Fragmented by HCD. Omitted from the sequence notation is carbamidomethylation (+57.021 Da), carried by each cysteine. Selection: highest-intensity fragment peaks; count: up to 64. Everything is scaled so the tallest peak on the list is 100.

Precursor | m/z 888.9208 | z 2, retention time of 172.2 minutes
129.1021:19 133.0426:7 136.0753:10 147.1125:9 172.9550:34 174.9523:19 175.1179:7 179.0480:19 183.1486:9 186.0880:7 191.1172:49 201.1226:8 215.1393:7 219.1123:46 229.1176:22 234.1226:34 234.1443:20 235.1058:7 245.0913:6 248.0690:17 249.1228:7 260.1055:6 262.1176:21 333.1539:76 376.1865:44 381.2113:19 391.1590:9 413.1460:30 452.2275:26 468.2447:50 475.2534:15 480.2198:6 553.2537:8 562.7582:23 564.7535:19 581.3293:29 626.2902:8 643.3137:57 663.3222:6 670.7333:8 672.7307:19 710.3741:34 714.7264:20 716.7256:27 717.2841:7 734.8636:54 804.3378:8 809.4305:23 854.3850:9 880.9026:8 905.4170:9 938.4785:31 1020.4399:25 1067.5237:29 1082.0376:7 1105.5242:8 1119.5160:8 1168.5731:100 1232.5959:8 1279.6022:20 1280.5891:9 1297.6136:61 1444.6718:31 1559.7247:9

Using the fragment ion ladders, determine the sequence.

With m/z 888.9208 and charge 2+, the precursor has a neutral mass of 1775.827 Da.

y ions in order from the C-terminus, measured from water plus a proton (19.018):
y1 147.1125: +128.0947 = K
y2 234.1443: +87.0318 = S
y3 381.2113: +147.0670 = F
y4 468.2447: +87.0334 = S
y5 581.3293: +113.0846 = L/I
y6 710.3741: +129.0448 = E
y7 809.4305: +99.0564 = V
y8 938.4785: +129.0480 = E
y9 1067.5237: +129.0452 = E
y10 1168.5731: +101.0494 = T
y11 1297.6136: +129.0405 = E
y12 1444.6718: +147.0582 = F
What remains between the final y ion and the whole peptide (MH+)? 332.16 = residues not identified by this step

b-ion series, N-terminus onward, starting at 1.007 (a proton):
b2 219.1123: +218.1050 = possibly A + F (order not shown)
b3 333.1539: +114.0416 = N
b4 480.2198: +147.0659 = F

Reading, N- to C-terminus: <218.1050>NFETEEVELSFSK (unresolved stretches are given as masses). I and L are not distinguished.

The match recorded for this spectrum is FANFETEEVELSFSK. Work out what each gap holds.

FA accounts for the 218.1050 gap (calc. 218.106).
The peptide's calculated mass is 1775.825 Da.

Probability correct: 0.99
Ion assignments: 147.1125 y1, 234.1443 y2, 381.2113 y3, 468.2447 y4, 581.3293 y5, 710.3741 y6, 809.4305 y7, 938.4785 y8, 1067.5237 y9, 1168.5731 y10, 1297.6136 y11, 1444.6718 y12, 219.1123 b2, 333.1539 b3, 480.2198 b4, 129.1021 y1-H2O, 1279.6022 y11-H2O, 1280.5891 y11-NH3, 191.1172 a2, 452.2275 a4, 186.0880 int(AN), 201.1226 int(LS), 229.1176 int(EV), 234.1226 int(NF-CO), 235.1058 int(SF), 262.1176 int(NF), 391.1590 int(NFE)